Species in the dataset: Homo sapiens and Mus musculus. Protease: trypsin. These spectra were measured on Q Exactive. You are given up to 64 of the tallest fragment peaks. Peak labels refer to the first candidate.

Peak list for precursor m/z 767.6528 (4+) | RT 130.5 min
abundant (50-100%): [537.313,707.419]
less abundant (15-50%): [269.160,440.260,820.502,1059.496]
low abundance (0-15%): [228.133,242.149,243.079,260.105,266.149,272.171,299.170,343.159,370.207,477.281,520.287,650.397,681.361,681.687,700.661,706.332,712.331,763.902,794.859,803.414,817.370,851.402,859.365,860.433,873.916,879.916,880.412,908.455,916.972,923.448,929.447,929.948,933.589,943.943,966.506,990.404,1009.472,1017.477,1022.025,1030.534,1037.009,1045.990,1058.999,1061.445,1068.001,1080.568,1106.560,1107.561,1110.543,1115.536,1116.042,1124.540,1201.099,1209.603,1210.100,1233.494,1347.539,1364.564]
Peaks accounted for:
272.171,y2
440.260,y4
537.313,y5
269.160,y5 2+
650.397,y6
707.419,y7
820.502,y8
933.589,y9
260.105,b2
859.365,b7
990.404,b8
1061.445,b9
1233.494,b11
1347.539,b12
794.859,b14 2+
851.402,b15 2+
879.916,b16 2+
943.943,b17 2+
1017.477,b18 2+
1068.001,b19 2+
712.331,b19 3+
1124.540,b20 2+
1209.603,b22 2+
520.287,y5-NH3
1058.999,b19-H2O 2+
1059.496,b19-NH3 2+
1115.536,b20-H2O 2+
266.149,int(PPA)
299.170,int(LGQ)
880.412,b16 2+ isotope
1116.042,b20-H2O 2+ isotope
1210.100,b22 2+ isotope
Proposed sequence: VC[Carbamidomethyl]QGEREMAGDNKLLGQFTLIGIPPAPR (99%)
Chemical formula: C133H219N39O40S2
Theoretical neutral mass: 3066.5743 Da
Error: +2.5 ppm
Cleavages seen: 18 of 27
Order not shown by the fragments: V1-C2, Q3-E7, G10-D11, K13-L14, P25-A26, P27-R28